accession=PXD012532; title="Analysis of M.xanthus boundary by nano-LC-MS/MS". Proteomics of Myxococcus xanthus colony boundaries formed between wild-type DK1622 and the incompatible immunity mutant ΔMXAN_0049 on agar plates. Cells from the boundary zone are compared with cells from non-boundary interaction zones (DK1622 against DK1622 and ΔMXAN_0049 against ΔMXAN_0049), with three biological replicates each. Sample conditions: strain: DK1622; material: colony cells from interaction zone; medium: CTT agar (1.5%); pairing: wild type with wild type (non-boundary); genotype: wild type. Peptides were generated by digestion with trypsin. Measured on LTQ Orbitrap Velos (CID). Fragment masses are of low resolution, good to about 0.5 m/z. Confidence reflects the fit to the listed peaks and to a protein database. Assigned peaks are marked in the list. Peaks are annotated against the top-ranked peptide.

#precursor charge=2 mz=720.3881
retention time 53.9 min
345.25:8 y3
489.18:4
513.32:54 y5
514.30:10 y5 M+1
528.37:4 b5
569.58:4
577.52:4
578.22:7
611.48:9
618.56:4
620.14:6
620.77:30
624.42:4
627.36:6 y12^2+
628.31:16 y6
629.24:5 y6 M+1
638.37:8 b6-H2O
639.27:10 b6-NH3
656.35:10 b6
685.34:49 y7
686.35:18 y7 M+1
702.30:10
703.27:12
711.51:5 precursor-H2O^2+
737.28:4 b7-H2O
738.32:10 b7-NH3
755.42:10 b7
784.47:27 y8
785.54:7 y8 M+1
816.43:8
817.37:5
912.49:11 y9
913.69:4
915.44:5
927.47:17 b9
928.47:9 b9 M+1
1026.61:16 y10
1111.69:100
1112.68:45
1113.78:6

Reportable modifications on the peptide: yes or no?
No, nothing to report.

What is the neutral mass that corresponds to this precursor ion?
It is 1438.762 Da, since (m/z − 1.00728) × 2 gives that value.

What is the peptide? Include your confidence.
VSVQNQVGDPAGLR, confident, 99%

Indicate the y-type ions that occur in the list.
y3, y5, y6, y7, y8, y9, y10 and y12.

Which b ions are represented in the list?
b5, b6, b7 and b9.

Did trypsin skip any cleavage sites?
None.